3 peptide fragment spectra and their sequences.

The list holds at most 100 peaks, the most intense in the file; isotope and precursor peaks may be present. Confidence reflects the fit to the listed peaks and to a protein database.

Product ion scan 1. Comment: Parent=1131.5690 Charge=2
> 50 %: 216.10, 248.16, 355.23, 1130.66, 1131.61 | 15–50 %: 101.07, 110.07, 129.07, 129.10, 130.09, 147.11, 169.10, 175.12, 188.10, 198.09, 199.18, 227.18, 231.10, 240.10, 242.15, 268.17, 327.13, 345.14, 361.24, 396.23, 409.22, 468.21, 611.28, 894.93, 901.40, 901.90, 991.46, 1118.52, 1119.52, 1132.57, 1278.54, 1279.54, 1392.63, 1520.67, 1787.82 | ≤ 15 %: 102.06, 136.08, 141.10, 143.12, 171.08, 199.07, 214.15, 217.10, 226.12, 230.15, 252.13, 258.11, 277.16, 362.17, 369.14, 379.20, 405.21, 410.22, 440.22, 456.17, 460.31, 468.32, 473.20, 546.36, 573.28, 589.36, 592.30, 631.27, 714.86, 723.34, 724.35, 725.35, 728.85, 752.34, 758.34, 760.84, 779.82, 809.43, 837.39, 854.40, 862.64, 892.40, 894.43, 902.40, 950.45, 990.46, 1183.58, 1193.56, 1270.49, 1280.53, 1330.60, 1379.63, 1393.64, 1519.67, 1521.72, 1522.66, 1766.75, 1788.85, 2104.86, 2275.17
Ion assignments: 101.07 -> imm. Q, 102.06 -> imm. E, 110.07 -> imm. H, 129.10 -> y1-H2O, 130.09 -> y1-NH3, 136.08 -> imm. Y, 147.11 -> y1, 199.18 -> a2, 227.18 -> b2, 230.15 -> y2-H2O, 248.16 -> y2, 355.23 -> b3, 361.24 -> y3, 405.21 -> int(QLY), 440.22 -> int(LYY), 460.31 -> y4, 468.32 -> b4, 589.36 -> y5, 592.30 -> b9++, 728.85 -> b11++, 892.40 -> b14-H2O++, 901.40 -> b14++, 901.90 -> b14++ iso1, 902.40 -> b14++ iso2, 1183.58 -> b9, 1193.56 -> y10
Matches:
- ILQLYYHHDLC(+57.02)SEEVITK selected as M+1 (prob. 99%)
Chemical formula: C102H157N25O31S | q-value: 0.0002 | Taxon: Neurospora crassa

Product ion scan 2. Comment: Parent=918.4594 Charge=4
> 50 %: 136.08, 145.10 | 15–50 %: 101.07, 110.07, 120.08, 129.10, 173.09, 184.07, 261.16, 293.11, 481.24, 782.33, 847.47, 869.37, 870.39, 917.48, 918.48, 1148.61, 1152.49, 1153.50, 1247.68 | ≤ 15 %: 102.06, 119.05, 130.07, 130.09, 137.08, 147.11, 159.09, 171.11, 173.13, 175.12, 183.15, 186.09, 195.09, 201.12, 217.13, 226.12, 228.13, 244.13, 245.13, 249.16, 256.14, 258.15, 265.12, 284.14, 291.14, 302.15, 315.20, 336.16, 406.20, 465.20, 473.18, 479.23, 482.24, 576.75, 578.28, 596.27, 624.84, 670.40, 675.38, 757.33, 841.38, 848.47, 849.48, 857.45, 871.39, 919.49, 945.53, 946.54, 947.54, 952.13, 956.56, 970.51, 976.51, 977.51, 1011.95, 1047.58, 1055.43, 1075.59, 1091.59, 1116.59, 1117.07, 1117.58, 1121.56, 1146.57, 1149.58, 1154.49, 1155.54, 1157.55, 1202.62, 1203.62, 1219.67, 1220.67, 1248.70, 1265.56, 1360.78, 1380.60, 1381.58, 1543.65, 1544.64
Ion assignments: 101.07 -> imm. Q, 102.06 -> imm. E, 110.07 -> imm. H, 120.08 -> imm. F, 129.10 -> y1-H2O, 130.09 -> y1-NH3, 136.08 -> imm. Y, 137.08 -> imm. Y iso1, 145.10 -> a2, 147.11 -> y1, 159.09 -> imm. W, 171.11 -> int(IG), 173.09 -> b2, 173.13 -> int(IS-CO), 186.09 -> int(QG), 195.09 -> int(GH), 201.12 -> int(IS), 217.13 -> int(PF-CO), 228.13 -> int(VQ), 244.13 -> y2-NH3, 245.13 -> int(PF), 256.14 -> int(PW-CO), 258.15 -> int(SIG), 261.16 -> y2, 265.12 -> int(YE-CO), 284.14 -> int(PW), 293.11 -> int(YE), 302.15 -> int(PFG), 336.16 -> b3, 406.20 -> int(YEL), 465.20 -> b4, 473.18 -> int(GHYD), 481.24 -> y4, 482.24 -> y4 iso1, 576.75 -> y10++, 578.28 -> b5, 596.27 -> y5, 782.33 -> y7, 847.47 -> b7, 848.47 -> b7 iso1, 869.37 -> y8, 1055.43 -> y9, 1091.59 -> b9, 1148.61 -> b10, 1152.49 -> y10, 1153.50 -> y10 iso1, 1202.62 -> b22++, 1247.68 -> b11, 1248.70 -> b11 iso1, 1265.56 -> y11, 1360.78 -> b12, 1380.60 -> y12, 1543.65 -> y13, 1544.64 -> y13 iso1
Matches:
- TAYELLRPFGVISSIGVQGHYDLPWSGEDGYNK selected as M+2 (prob. 90%)
- TAYELLRPFGVISSIGVQ(+0.98)GHYDLPWSGEDGYNK selected as M+1 (prob. 10%)
A deamidated peptide is hard to tell from a heavier isotope of the unmodified one.
Chemical formula: C168H246N42O51 | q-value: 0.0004 | Taxon: Neurospora crassa

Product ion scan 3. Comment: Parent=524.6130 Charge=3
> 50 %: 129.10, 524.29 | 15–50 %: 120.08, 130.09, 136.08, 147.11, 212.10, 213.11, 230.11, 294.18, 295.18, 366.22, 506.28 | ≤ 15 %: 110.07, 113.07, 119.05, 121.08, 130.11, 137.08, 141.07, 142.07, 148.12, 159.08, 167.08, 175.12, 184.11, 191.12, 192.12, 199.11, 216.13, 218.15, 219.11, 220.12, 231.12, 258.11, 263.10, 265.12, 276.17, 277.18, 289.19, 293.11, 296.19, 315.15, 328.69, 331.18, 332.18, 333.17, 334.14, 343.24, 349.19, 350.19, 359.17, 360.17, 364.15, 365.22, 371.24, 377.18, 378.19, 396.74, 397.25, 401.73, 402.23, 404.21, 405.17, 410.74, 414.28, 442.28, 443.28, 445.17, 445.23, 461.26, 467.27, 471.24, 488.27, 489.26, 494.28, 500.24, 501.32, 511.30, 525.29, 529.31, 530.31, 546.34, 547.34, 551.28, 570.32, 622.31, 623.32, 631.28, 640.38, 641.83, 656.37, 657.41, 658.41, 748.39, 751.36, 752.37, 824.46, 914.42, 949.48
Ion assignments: 120.08 -> imm. F, 129.10 -> y1-H2O, 130.09 -> y1-NH3, 130.11 -> y1-H2O iso1, 136.08 -> imm. Y, 137.08 -> imm. Y iso1, 147.11 -> y1, 148.12 -> y1 iso1, 218.15 -> y2, 258.11 -> int(DAA), 289.19 -> y3, 334.14 -> int(AFD), 343.24 -> a3, 364.15 -> int(YEA), 371.24 -> b3, 401.73 -> b7-H2O++, 402.23 -> b7-H2O++ iso1, 404.21 -> y4, 405.17 -> int(AFDA), 410.74 -> b7++, 414.28 -> a4, 442.28 -> b4, 443.28 -> b4 iso1, 501.32 -> a5, 511.30 -> b5-H2O, 529.31 -> b5, 530.31 -> b5 iso1, 551.28 -> y5, 622.31 -> y6, 623.32 -> y6 iso1, 640.38 -> b6-NH3, 641.83 -> b11++, 657.41 -> b6, 658.41 -> b6 iso1, 751.36 -> y7, 752.37 -> y7 iso1, 914.42 -> y8
Matches:
- RTLASKYEAFDAAK selected as M+1 (prob. 99%)
Chemical formula: C70H111N19O22 | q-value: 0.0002 | Taxon: Neurospora crassa

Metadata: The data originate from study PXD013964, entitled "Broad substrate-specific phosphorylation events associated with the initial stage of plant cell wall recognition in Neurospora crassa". Organism(s): Neurospora crassa. The study asks how Neurospora crassa changes protein phosphorylation in the first minutes after sensing plant cell wall-related sugars. Sucrose-grown wild-type mycelium was starved briefly, then shifted for 2 min to D-galacturonic acid plus L-rhamnose, D-glucose, D-xylose, cellobiose or glucomannodextrins, or kept for 1 h without carbon, with 4 biological replicates. Global proteome and IMAC-enriched phosphoproteome were measured label-free. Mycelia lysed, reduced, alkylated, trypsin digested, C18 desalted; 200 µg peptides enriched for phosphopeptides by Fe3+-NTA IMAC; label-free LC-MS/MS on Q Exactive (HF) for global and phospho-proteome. Experimental condition: strain: FGSC 2489; genotype: wild type; medium: Vogel's salts, pre-grown on 2% sucrose; treatment: D-xylose; dose: 2 mM; time: 2 minute. The digest was prepared with trypsin.